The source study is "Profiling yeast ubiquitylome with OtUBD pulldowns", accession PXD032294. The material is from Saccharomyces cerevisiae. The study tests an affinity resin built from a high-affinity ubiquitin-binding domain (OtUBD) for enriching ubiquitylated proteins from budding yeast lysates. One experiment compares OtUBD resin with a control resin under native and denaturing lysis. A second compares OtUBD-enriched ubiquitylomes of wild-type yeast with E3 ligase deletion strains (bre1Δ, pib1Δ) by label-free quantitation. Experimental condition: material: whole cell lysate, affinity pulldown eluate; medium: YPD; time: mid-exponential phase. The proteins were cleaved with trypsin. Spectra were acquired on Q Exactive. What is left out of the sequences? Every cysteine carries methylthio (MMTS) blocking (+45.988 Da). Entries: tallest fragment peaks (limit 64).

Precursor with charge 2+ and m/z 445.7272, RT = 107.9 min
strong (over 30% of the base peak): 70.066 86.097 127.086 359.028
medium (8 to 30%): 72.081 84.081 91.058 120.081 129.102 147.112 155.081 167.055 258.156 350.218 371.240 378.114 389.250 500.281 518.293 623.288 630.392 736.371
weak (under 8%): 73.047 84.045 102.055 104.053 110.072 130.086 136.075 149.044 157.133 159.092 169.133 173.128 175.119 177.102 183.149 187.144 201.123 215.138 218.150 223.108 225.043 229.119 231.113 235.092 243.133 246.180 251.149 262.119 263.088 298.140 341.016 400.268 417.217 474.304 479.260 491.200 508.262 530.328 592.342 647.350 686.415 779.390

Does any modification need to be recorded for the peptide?
Negative.

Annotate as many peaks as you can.
immonium P = 70.07, immonium V = 72.08, immonium K-17 = 84.08, immonium L/I = 86.10, a2 = 127.09, y1-18 = 129.10, y1-17 = 130.09, y1 = 147.11, b2 = 155.08, ID-28 internal = 201.12, ID internal = 229.12, CL-28 internal = 235.09, y2 = 246.18, CL internal = 263.09, IDC internal = 378.11, y7(2+) = 417.22, IDCL internal = 491.20, y4 = 508.26, y5 = 623.29, y6 = 736.37

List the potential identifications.
1. GPIDCLVK [almost certain]

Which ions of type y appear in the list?
y1, y2, y4, y5, y6 and y7.

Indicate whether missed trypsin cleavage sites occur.
Count: 0.

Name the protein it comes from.
Mitochondrial oxaloacetate transport protein (OAC1, P32332), residues 267 to 274.